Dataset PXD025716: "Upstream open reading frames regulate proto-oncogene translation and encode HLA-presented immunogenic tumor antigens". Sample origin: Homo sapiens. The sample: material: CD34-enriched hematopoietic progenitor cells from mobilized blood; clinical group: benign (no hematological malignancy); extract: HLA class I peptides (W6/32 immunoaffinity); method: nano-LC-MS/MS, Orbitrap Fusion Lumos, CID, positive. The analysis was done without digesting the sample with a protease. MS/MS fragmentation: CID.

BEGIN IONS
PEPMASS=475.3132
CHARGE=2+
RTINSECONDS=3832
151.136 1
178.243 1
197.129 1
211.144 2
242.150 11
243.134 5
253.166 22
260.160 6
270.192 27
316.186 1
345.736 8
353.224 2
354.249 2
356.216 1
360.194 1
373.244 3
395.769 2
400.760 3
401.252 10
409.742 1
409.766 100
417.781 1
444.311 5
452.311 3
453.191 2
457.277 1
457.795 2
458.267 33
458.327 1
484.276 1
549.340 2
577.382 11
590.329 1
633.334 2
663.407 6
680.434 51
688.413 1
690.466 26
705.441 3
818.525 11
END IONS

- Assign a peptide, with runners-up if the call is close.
  LRPPLLQL
Match confidence: high, 99%
Other candidates: none close

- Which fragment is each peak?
  211.144 [int PL] | 242.150 [y2-H2O] | 243.134 [y2-NH3] | 253.166 [b2-NH3] | 260.160 [y2] | 270.192 [b2] | 345.736 [b6^2] | 356.216 [y3-NH3] | 373.244 [y3] | 400.760 [b7-H2O^2] | 401.252 [b7-NH3^2] | 409.766 [b7^2] | 549.340 [int PPLLQ] | 577.382 [b5] | 663.407 [y6-NH3] | 680.434 [y6] | 690.466 [b6] | 818.525 [b7]